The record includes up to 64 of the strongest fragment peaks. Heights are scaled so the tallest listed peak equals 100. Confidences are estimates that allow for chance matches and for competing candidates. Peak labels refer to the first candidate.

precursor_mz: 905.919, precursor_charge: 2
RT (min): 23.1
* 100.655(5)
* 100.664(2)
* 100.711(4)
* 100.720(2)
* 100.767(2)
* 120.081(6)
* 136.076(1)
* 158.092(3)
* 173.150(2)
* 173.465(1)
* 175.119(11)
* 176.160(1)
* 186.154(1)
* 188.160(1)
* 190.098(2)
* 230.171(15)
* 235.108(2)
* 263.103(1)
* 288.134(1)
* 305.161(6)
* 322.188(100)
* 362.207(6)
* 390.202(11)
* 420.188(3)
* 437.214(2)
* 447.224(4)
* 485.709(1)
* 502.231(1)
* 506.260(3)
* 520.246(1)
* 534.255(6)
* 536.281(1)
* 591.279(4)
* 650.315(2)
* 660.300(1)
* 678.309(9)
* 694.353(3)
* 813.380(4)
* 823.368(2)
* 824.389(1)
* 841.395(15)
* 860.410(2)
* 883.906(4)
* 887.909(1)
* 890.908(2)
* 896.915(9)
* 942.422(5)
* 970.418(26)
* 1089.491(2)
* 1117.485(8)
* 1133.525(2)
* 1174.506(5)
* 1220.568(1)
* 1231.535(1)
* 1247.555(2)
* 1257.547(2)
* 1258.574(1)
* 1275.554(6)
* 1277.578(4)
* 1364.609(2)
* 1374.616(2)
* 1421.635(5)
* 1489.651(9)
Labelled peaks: 175.119 [y1 +R] | 322.188 [y2 +F] | 437.214 [y3 +D] | 536.281 [y4 +V] | 694.353 [y6 +GT] | 1133.525 [y9 +YEF] | 1220.568 [y10 +S] | 1277.578 [y11 +G] | 1364.609 [y12 +S] | 1421.635 [y13 +G] | 390.202 [b1 +[+229.1629]-C[+57.0215]] | 447.224 [b2 +G] | 534.255 [b3 +S] | 591.279 [b4 +G] | 678.309 [b5 +S] | 970.418 [b7 +YE] | 1117.485 [b8 +F] | 1174.506 [b9 +G] | 1275.554 [b10 +T] | 1374.616 [b11 +V] | 1489.651 [b12 +D] | 158.092 [y1-NH3] | 305.161 [y2-NH3] | 420.188 [y3-NH3] | 824.389 [y7-NH3] | 660.300 [b5-H2O] | 823.368 [b6-H2O] | 1257.547 [b10-H2O] | 362.207 [a1] | 506.260 [a3] | 650.315 [a5] | 942.422 [a7] | 1089.491 [a8] | 1247.555 [a10] | 896.915 [p-H2O^2] | 235.108 [internal DF-CO] | 263.103 [internal DF] | 120.081 [immonium F] | 136.076 [immonium Y] | 230.171 [whole tag]
First choice: [+229.1629]-C[+57.0215]GSGSYEFGTVDFR 0.99
Bonds covered: 12 of 13
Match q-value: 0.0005
Protein match: Pherophorin domain-containing protein (CHLRE_04g221450v5, A0A2K3DUA6)
Position in protein: 70-83
Precursor neutral mass: 1809.823 Da
Order not fixed by the main ion series: Y6-E7

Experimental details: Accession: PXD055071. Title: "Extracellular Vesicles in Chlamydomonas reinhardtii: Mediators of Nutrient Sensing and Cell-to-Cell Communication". Origin (species): Chlamydomonas reinhardtii. Sample details: material: extracellular vesicles from culture medium. The digesting enzyme was trypsin. Run on Orbitrap Fusion, fragmented with HCD.